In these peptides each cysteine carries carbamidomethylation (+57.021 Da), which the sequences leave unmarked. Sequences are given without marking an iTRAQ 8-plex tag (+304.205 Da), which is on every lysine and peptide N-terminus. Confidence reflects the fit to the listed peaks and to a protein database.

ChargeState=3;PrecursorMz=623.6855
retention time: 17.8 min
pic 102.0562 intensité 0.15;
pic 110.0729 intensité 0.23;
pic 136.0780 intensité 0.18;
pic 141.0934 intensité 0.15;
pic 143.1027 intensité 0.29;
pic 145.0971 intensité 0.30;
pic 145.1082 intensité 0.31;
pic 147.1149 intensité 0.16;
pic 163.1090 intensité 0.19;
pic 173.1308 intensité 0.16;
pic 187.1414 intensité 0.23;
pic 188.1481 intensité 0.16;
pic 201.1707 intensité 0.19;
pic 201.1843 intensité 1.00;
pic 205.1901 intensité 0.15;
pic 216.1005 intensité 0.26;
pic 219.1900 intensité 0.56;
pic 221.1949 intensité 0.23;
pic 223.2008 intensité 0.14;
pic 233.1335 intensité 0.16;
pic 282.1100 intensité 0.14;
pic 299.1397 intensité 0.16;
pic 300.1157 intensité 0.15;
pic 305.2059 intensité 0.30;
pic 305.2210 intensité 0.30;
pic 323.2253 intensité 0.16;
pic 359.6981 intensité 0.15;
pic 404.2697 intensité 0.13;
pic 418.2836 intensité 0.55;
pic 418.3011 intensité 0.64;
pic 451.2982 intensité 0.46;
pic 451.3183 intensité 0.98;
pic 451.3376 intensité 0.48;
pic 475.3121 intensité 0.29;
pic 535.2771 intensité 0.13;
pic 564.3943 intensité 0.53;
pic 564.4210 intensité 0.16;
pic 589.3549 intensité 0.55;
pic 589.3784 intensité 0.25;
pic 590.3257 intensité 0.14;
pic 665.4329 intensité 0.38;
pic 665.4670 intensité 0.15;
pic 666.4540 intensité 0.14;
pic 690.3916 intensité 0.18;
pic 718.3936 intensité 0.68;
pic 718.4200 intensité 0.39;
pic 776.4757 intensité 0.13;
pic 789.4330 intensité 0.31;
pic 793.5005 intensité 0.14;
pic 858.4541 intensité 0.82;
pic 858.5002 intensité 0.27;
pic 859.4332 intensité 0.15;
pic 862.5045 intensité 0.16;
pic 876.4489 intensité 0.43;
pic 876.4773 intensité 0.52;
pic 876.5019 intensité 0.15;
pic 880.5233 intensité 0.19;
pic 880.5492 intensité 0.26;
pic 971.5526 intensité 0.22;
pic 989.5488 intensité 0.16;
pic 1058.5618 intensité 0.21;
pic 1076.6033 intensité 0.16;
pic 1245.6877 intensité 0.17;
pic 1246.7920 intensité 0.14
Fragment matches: 451.32 (y1 +K), 564.39 (y2 +I), 665.43 (y3 +T), 793.50 (y4 +Q), 880.55 (y5 +S), 418.30 (b1 +L), 475.31 (b2 +G), 589.35 (b3 +N), 718.39 (b4 +E), 789.43 (b5 +A), 876.48 (b6 +S), 989.55 (b7 +I), 1076.60 (b8 +S), 776.48 (y4-NH3), 862.50 (y5-H2O), 858.45 (b6-H2O), 859.43 (b6-NH3), 971.55 (b7-H2O), 1058.56 (b8-H2O), 102.06 (Imm-E), 305.21 (intact tag)
Candidate: LGNEASISQTIK, confident, 99%
Formula: C67[13C]14H141N21[15N]2O26; Intensity explained: 42%; Bonds covered: 11 of 11; Observed mass: 1868.035 Da; Residues the ladder does not order: none

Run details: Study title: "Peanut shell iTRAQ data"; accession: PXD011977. Biological source: Arachis hypogaea. The sample: run type: fraction series; material: shell; extract: high-pH reversed-phase peptide fraction; itraq channels: mixed treatment conditions. Protease: trypsin. Acquisition was done on TripleTOF 5600.